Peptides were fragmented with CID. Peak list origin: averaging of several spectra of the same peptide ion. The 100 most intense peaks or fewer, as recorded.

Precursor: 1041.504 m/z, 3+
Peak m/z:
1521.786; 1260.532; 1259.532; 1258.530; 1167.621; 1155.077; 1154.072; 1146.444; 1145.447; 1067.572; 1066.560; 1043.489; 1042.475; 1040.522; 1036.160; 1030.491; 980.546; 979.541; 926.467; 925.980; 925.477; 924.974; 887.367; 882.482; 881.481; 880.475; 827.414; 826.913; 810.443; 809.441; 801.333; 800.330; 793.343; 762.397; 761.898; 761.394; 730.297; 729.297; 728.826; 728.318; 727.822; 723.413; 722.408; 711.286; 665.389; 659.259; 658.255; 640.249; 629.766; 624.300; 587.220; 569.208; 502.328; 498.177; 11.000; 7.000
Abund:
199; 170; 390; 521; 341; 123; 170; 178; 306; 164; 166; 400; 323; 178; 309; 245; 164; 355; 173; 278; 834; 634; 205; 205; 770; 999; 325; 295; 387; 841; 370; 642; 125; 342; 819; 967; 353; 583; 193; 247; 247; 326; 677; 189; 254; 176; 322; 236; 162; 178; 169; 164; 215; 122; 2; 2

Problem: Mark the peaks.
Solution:
502.328  y4
665.389  y5
722.408  y6
809.441  y7
880.475  y8
979.541  y9
1066.560  y10
1167.621  y11
1521.786  y14
761.394  y14^2
587.220  b5
658.255  b6
729.297  b7
800.330  b8
887.367  b9
1145.447  b11
1258.530  b12
498.177  b4-H2O
569.208  b5-H2O
640.249  b6-H2O
711.286  b7-H2O
659.259  b6 isotope
723.413  y6 isotope
730.297  b7 isotope
761.898  y14^2 isotope
762.397  y14^2 2nd isotope
801.333  b8 isotope
810.443  y7 isotope
881.481  y8 isotope
882.482  y8 2nd isotope
980.546  y9 isotope
1067.572  y10 isotope
1146.444  b11 isotope
1259.532  b12 isotope
1260.532  b12 2nd isotope

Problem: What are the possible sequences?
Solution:
* EQEEAAAASEELPVM(+15.99)PWATSVASGYTLLR, high, 99%

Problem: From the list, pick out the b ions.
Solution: b5, b6, b7, b8, b9, b11 and b12.